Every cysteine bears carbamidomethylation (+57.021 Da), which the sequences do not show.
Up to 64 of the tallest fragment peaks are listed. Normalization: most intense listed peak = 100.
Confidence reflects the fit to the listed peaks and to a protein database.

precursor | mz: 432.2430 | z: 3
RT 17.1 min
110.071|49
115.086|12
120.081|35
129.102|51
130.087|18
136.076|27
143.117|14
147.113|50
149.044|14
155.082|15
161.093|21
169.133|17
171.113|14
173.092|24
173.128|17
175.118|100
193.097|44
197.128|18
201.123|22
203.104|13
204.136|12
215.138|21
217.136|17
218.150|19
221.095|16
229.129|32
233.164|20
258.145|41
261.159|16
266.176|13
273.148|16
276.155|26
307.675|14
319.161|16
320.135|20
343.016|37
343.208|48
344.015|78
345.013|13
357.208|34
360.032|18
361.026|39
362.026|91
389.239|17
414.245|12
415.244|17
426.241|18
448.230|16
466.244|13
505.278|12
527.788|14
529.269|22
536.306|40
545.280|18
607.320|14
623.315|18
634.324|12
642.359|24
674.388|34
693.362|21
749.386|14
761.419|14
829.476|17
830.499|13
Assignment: EAHKPPVFLEK
Probability: 99%
Calculated monoisotopic mass: 1293.7081 Da | Error: -0.7 ppm | Bond coverage: 5 of 10 | From protein: Palladin, cytoskeletal associated protein (PALLD, A0A3Q1MYK9) | Protein's organism: Bos taurus | Order not shown by the fragments: E1-K4, P5-V7
Fragment annotation: 147.113 y1; 276.155 y2; 389.239 y3; 536.306 y4; 829.476 y7; 415.244 y7^2; 466.244 b4; 129.102 y1-H2O; 130.087 y1-NH3; 258.145 y2-H2O; 320.135 b3-H2O; 448.230 b4-H2O; 545.280 b5-H2O; 273.148 b5-H2O^2; 173.092 a2; 426.241 prec-H2O^3; 110.071 H immonium; 120.081 F immonium

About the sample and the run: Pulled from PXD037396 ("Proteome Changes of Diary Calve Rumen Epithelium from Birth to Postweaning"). Origin (species): Bos taurus. The sample: strain: Holstein; material: rumen epithelium. Cleavage enzyme: trypsin. Mass spectrometer: Q Exactive HF. Fragmentation method: HCD.